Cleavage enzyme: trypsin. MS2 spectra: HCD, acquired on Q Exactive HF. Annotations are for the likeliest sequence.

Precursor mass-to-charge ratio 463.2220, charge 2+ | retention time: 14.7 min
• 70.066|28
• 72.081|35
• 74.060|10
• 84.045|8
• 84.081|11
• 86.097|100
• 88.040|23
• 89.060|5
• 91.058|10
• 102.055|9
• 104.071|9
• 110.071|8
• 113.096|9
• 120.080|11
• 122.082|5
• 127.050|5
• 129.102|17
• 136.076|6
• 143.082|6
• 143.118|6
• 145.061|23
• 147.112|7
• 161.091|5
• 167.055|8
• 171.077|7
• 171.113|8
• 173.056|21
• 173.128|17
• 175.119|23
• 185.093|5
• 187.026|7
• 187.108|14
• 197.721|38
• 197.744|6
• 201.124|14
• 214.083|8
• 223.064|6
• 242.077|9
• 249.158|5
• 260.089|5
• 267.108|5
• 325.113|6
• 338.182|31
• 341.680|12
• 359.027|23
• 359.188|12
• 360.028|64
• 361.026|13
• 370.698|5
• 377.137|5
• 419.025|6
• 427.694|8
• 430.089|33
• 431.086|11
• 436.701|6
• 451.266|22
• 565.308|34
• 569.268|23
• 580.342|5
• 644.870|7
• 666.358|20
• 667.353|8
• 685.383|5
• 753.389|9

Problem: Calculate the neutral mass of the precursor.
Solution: 924.429 Da = 2 × (m/z − 1.00728).

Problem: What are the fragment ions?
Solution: {"86.097": "L/I immonium", "565.308": "y4", "338.182": "y2", "88.040": "a1", "145.061": "a2", "175.119": "y1", "451.266": "y3", "173.056": "b2", "666.358": "y5", "74.060": "T immonium", "242.077": "b3-H2O", "753.389": "y6", "136.076": "Y immonium", "260.089": "b3"}

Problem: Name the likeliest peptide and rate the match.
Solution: DGSTNLYR
Certainty: 0.99

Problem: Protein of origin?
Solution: Regenerating islet-derived protein 4 (Reg4, Q9D8G5), residues 108 to 115.

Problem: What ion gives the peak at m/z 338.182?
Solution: The m/z 338.182 peak is y2, meaning the last 2 residues (YR), charge 1+.

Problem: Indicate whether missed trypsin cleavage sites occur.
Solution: Missed sites: 0.